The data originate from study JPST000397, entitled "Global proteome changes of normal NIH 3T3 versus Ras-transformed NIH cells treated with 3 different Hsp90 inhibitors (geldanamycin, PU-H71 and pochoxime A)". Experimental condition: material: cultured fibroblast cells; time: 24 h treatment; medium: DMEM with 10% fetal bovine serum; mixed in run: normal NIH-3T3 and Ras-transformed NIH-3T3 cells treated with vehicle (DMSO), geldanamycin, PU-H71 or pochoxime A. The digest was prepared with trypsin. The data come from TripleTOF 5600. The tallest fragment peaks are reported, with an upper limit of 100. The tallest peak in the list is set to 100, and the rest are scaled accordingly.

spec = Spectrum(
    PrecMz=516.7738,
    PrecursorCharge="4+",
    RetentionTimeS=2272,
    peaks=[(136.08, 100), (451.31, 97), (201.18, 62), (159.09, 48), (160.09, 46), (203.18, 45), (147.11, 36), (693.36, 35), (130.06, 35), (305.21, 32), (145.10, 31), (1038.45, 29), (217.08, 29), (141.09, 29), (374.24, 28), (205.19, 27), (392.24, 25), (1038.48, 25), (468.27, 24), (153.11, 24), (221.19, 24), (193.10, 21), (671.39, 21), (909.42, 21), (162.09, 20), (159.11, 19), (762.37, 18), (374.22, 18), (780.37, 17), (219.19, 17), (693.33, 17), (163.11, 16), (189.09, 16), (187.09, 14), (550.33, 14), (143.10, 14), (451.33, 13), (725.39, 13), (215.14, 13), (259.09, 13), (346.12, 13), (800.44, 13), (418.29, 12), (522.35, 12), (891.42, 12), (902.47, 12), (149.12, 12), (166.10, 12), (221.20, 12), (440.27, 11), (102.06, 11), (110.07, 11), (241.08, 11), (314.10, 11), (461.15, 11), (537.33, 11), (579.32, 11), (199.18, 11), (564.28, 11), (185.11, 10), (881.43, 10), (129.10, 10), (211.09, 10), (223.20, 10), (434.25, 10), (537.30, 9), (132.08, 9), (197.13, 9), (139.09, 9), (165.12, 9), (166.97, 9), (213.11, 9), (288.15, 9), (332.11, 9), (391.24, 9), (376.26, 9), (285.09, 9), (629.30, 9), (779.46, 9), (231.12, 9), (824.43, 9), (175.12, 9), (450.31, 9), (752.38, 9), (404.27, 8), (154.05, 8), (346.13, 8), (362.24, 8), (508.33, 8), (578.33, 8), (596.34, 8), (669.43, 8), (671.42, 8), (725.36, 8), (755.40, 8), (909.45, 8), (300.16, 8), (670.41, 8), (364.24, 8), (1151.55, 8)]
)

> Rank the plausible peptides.
(+304.21)-SWDSEEILEGYK(+304.21) [99%]

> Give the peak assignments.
{"imm Y": 136.08, "imm W": 159.09, "b3": 693.36, "whole tag": 305.21, "b6": 1038.45, "y3": 671.39, "b5": 909.42, "b4-18": 762.37, "b4": 780.37, "a2": 550.33, "y4": 800.44, "b5-18": 891.42, "imm E": 102.06, "a5": 881.43, "a4": 752.38, "b2": 578.33, "b7": 1151.55}

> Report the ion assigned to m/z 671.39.
m/z 671.39 corresponds to y3, i.e. the last 3 residues (GYK), charge 1+.

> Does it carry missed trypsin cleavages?
None were missed.

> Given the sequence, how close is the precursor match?
Against the calculated m/z of 516.7741, the error is -0.6 ppm.